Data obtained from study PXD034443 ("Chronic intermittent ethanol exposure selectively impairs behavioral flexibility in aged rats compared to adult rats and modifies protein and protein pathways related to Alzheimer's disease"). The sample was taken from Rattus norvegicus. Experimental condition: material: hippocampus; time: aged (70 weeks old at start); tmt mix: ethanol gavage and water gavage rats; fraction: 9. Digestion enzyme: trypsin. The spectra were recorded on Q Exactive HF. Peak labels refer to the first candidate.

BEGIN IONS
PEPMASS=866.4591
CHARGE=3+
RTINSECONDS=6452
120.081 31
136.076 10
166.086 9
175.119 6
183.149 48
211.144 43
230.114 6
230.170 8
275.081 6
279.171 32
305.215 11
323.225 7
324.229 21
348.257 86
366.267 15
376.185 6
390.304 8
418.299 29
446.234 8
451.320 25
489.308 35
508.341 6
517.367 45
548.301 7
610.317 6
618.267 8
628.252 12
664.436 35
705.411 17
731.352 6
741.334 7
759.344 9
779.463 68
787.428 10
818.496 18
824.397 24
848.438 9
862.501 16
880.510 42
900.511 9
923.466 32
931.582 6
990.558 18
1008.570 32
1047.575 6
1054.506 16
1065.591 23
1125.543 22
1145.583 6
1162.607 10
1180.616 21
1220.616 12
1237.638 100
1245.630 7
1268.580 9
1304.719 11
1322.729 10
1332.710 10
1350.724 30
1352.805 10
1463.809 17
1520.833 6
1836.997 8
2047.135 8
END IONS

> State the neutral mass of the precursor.
The calculation (m/z − 1.00728) × 3 returns 2596.355 Da.

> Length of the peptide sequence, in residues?
The peptide is 23 residues long.

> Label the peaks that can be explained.
ion	m/z
y1	166.086
y2	279.171
y4	489.308
b1	418.299
b2	517.367
b3	664.436
b4	779.463
b5	880.510
b6	1008.570
b7	1065.591
b8	1180.616
b9	1237.638
b10	1350.724
b11	1463.809
b12	1520.833
b5-H2O	862.501
b6-H2O	990.558
b7-H2O	1047.575
b8-H2O	1162.607
b9-NH3	1220.616
b10-H2O	1332.710
a1	390.304
a10	1322.729
PI-CO internal	183.149
PI internal	211.144
TQ internal	230.114
C(cam)GG internal	275.081
PIL internal	324.229
immonium F	120.081
tag ion	305.215

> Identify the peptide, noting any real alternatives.
(tmtpro)-IVFDTQGDGILGAGSC(cam)GGVPILF
Posterior probability: 0.99
Alternatives: none found

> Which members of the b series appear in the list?
b1, b2, b3, b4, b5, b6, b7, b8, b9, b10, b11 and b12.

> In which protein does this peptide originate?
Nuclear pore complex protein Nup133 (Nup133, D3Z8B2), residues 441 to 463 (shared; other genes: 1).

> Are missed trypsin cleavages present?
No site was missed.